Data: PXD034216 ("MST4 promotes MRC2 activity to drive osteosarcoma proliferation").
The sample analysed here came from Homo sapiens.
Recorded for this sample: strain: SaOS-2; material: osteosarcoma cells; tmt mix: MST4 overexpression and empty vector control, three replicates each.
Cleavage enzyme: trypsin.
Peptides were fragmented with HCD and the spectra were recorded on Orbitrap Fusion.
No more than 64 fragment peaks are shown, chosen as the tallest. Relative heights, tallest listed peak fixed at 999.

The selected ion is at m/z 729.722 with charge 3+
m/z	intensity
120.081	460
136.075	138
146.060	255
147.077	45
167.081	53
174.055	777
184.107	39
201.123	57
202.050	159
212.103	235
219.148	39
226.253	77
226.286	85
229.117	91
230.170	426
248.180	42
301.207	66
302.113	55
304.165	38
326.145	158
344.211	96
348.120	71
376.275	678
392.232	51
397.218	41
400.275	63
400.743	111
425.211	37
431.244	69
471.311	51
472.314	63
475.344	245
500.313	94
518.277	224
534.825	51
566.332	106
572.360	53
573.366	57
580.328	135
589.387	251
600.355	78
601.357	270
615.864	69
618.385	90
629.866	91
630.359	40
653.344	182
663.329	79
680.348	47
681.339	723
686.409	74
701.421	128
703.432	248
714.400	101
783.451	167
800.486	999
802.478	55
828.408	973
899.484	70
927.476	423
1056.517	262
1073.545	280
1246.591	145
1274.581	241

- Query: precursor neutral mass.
  With 1.00728 as the proton mass, (m/z − 1.00728) × 3 = 2186.144 Da.

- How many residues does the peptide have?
  Residues: 14.

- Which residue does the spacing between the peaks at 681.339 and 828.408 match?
  The observed gap, 147.069, agrees with the residue mass of phenylalanine (F), 147.068.

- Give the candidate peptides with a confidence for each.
  [+229.1629]-NSSYFVEW[+31.9898]IPNNVK[+229.1629]
ID confidence: 0.90
Runners-up: nothing close

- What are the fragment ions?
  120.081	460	imm F
136.075	138	imm Y
146.060	255	n/a
147.077	45	n/a
167.081	53	n/a
174.055	777	n/a
184.107	39	PN-28 internal
201.123	57	VE-28 internal
202.050	159	n/a
212.103	235	PN internal
219.148	39	n/a
226.253	77	n/a
226.286	85	n/a
229.117	91	VE internal
230.170	426	cleaved tag
248.180	42	n/a
301.207	66	n/a
302.113	55	n/a
304.165	38	n/a
326.145	158	PNN internal
344.211	96	b1
348.120	71	EW[+31.9898] internal
376.275	678	y1
392.232	51	y5-17(2+)
397.218	41	n/a
400.275	63	n/a
400.743	111	y5(2+)
425.211	37	PNNV internal
431.244	69	b2
471.311	51	n/a
472.314	63	n/a
475.344	245	y2
500.313	94	n/a
518.277	224	b3
534.825	51	n/a
566.332	106	n/a
572.360	53	y3-17
573.366	57	n/a
580.328	135	n/a
589.387	251	y3
600.355	78	n/a
601.357	270	n/a
615.864	69	n/a
618.385	90	n/a
629.866	91	n/a
630.359	40	n/a
653.344	182	a4
663.329	79	b4-18
680.348	47	n/a
681.339	723	b4
686.409	74	y4-17
701.421	128	n/a
703.432	248	y4
714.400	101	n/a
783.451	167	y5-17
800.486	999	y5
802.478	55	n/a
828.408	973	b5
899.484	70	a6
927.476	423	b6
1056.517	262	b7
1073.545	280	n/a
1246.591	145	a8
1274.581	241	b8

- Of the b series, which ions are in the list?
  b1, b2, b3, b4, b5, b6, b7 and b8.